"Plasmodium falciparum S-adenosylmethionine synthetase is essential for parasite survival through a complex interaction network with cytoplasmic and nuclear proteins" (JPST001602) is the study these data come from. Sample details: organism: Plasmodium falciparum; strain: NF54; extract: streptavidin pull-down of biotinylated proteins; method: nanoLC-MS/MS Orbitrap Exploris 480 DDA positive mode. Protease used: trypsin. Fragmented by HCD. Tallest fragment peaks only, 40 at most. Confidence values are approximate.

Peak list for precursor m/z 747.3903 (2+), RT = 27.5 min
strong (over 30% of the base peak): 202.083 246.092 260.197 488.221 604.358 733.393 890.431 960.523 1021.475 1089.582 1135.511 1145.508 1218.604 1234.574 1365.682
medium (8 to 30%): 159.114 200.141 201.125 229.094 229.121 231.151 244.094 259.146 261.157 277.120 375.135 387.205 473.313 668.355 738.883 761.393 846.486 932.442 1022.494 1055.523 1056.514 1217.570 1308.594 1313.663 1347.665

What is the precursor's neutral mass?
1492.766 Da [(m/z − 1.00728) × 2].

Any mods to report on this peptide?
None to report.

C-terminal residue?
Lysine, i.e. K.

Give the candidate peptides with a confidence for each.
KFEENLEMNVIK
Confidence: almost certain, 99%

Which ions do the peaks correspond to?
244.094 (EN internal), 246.092 (MN internal), 259.146 (b2-NH3+), 260.197 (y2+), 277.120 (FE internal), 375.135 (EMN internal), 387.205 (b3-H2O+), 473.313 (y4+), 488.221 (NLEM internal), 604.358 (y5+), 733.393 (y6+), 738.883 (p-NH3++), 761.393 (b6+), 846.486 (y7+), 890.431 (b7+), 960.523 (y8+), 1021.475 (b8+), 1089.582 (y9+), 1135.511 (b9+), 1217.570 (b10-NH3+), 1218.604 (y10+), 1234.574 (b10+), 1347.665 (b11+), 1365.682 (y11+)

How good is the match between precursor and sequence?
The calculated m/z equals 747.3871; accordingly, the error equals +4.3 ppm.

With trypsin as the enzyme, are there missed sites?
1, C-terminal to K1.